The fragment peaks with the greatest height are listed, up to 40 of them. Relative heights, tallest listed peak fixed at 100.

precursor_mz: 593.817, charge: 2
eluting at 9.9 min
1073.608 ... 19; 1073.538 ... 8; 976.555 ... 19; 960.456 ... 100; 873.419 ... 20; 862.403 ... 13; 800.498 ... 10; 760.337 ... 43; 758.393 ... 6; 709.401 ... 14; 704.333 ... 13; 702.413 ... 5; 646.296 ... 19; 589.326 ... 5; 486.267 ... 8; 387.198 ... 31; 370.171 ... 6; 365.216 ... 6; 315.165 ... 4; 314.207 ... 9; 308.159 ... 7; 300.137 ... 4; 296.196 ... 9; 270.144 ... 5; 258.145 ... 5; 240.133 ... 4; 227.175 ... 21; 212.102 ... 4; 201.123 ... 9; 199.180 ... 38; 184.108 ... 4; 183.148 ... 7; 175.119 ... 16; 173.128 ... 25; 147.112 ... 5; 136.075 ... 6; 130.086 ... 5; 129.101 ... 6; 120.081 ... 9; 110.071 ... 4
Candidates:
1. LLSLNC[Carbamidomethyl]VPDR (near certain)
Chemical formula: C50H87N15O16S
Explained intensity: 67%
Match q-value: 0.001
Measured neutral mass: 1185.619 Da
Peak assignments:
1073.608 ... 19 ?; 1073.538 ... 8 y9; 976.555 ... 19 ?; 960.456 ... 100 y8; 873.419 ... 20 y7; 862.403 ... 13 ?; 800.498 ... 10 ?; 760.337 ... 43 y6; 758.393 ... 6 ?; 709.401 ... 14 ?; 704.333 ... 13 ?; 702.413 ... 5 ?; 646.296 ... 19 y5; 589.326 ... 5 ?; 486.267 ... 8 y4; 387.198 ... 31 y3; 370.171 ... 6 y3-NH3; 365.216 ... 6 ?; 315.165 ... 4 internal SLN; 314.207 ... 9 b3; 308.159 ... 7 ?; 300.137 ... 4 ?; 296.196 ... 9 b3-H2O; 270.144 ... 5 ?; 258.145 ... 5 ?; 240.133 ... 4 ?; 227.175 ... 21 b2; 212.102 ... 4 ?; 201.123 ... 9 internal LS; 199.180 ... 38 a2; 184.108 ... 4 ?; 183.148 ... 7 ?; 175.119 ... 16 y1; 173.128 ... 25 internal LS-CO; 147.112 ... 5 ?; 136.075 ... 6 ?; 130.086 ... 5 ?; 129.101 ... 6 ?; 120.081 ... 9 ?; 110.071 ... 4 ?

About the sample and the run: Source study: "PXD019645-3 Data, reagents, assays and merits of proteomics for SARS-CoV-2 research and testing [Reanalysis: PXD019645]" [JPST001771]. Conditions of this sample: material: cells. Digestion protease: trypsin. Spectrometer: Orbitrap Fusion Lumos.